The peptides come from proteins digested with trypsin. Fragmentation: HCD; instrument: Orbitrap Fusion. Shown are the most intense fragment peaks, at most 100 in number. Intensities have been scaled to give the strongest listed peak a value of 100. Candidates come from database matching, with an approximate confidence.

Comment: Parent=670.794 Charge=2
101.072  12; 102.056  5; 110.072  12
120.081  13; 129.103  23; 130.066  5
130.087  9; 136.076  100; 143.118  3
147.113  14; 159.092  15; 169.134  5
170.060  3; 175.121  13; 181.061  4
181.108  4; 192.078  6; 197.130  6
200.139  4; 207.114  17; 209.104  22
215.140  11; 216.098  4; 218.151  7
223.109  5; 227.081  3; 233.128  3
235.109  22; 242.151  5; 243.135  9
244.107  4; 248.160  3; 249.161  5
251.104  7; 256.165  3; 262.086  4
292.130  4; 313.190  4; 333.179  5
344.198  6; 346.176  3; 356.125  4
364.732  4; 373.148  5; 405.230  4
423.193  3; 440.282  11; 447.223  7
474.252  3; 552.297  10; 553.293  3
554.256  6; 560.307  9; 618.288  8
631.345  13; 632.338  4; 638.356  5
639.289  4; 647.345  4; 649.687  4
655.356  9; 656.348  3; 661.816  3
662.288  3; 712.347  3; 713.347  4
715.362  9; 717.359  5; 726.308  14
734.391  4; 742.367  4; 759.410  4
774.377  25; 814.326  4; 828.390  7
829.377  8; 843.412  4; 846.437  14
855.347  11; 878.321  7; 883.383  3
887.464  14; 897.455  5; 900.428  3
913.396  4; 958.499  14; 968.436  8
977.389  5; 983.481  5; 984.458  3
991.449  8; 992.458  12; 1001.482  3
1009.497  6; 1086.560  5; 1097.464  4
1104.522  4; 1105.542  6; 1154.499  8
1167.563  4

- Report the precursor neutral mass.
  Evaluating 2 × (m/z − 1.00728) gives 1339.573 Da.

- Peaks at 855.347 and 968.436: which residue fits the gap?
  The match is leucine or isoleucine (L/I): gap 113.089, residue mass 113.084.

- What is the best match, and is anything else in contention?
  WGELEGDTYDR [secure, 99%]

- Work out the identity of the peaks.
  - 175.121: y1
- 554.256: y4
- 726.308: y6
- 855.347: y7
- 968.436: y8
- 1097.464: y9
- 1154.499: y10
- 244.107: b2
- 373.148: b3
- 662.288: prec-NH3^2+
- 102.056: imm(E)
- 136.076: imm(Y)
- 159.092: imm(W)

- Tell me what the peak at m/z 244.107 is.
  The m/z 244.107 peak is b2, meaning the first 2 residues (WG), charge 1+.